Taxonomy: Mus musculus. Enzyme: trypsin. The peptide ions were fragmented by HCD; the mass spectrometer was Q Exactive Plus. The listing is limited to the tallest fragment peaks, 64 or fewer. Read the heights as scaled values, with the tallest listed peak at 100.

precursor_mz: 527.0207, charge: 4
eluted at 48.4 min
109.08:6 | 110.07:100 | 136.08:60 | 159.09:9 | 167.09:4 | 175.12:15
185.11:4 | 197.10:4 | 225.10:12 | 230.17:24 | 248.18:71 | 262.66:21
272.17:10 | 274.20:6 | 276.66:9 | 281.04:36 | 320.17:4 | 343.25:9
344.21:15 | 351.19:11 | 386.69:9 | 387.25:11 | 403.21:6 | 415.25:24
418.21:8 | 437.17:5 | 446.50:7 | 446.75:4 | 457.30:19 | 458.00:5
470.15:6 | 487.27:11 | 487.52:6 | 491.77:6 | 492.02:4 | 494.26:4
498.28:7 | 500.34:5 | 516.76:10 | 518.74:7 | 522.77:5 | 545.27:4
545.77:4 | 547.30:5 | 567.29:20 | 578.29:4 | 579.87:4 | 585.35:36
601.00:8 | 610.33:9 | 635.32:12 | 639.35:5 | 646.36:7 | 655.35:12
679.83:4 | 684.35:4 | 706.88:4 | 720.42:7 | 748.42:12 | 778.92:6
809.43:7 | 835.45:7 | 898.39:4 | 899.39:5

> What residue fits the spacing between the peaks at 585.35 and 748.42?
Subtraction gives 163.07, which matches the residue mass of tyrosine (Y) (163.06).

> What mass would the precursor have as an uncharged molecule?
Neutral mass: 2104.054 Da; formula: (m/z − 1.00728) × 4.

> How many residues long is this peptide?
Residue count: 16.

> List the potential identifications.
[TMT6plex]-LNAGYSHTTTEWSRPR
Certainty: 0.99

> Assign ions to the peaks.
mz,ion
110.07,immonium H
136.08,immonium Y
159.09,immonium W
175.12,y1
197.10,internal-SH-CO
225.10,internal-SH
230.17,tag ion
272.17,y2
343.25,b1
351.19,y5++
457.30,b2
498.28,y4-NH3
500.34,a3
516.76,y8++
522.77,p-NH3++++
567.29,y9++
585.35,b4
684.35,y5-NH3
720.42,a5
748.42,b5
835.45,b6

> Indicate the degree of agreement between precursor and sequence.
Taking 527.0236 as the calculated m/z, the error equals -5.5 ppm.

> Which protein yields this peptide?
WD repeat and HMG-box DNA-binding protein 1 (Wdhd1, P59328), residues 833 to 848.

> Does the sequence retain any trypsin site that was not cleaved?
No, none.